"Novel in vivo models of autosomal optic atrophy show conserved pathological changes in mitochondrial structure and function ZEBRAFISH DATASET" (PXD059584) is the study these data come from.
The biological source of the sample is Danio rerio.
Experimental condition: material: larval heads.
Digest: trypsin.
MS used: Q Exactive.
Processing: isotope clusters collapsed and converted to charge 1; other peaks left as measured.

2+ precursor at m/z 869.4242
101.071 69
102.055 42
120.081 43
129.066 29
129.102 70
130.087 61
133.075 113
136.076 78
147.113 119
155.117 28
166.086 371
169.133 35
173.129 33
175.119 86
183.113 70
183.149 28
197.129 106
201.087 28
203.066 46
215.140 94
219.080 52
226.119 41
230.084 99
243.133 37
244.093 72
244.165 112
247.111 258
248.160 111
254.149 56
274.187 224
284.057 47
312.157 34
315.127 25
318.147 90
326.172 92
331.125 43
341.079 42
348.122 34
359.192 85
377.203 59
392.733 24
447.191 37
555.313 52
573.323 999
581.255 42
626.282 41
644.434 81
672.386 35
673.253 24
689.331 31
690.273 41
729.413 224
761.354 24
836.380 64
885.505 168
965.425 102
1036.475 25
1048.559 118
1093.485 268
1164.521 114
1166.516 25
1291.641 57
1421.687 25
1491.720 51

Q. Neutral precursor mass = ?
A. 1736.834 Da, i.e. (m/z − 1.00728) × 2.

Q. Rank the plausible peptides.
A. VM[Oxidation]AENEYGVGVPVETK
Conf.: 0.99

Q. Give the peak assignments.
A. 102.055 is imm(E) | 129.102 is y1-H2O | 130.087 is y1-NH3 | 136.076 is imm(Y) | 147.113 is y1 | 169.133 is VP-CO internal | 183.113 is b2-CH4SO | 197.129 is VP internal | 201.087 is AE internal | 219.080 is M[Oxidation]A internal | 244.093 is EN internal | 247.111 is b2 | 248.160 is y2 | 254.149 is b3-CH4SO | 315.127 is AEN internal | 318.147 is b3 | 326.172 is PVE internal | 348.122 is M[Oxidation]AE internal | 359.192 is y3-H2O | 377.203 is y3 | 447.191 is b4 | 555.313 is y5-H2O | 573.323 is y5 | 672.386 is y6 | 673.253 is b6-NH3 | 690.273 is b6 | 729.413 is y7 | 885.505 is y9 | 1048.559 is y10 | 1291.641 is y12 | 1491.720 is y14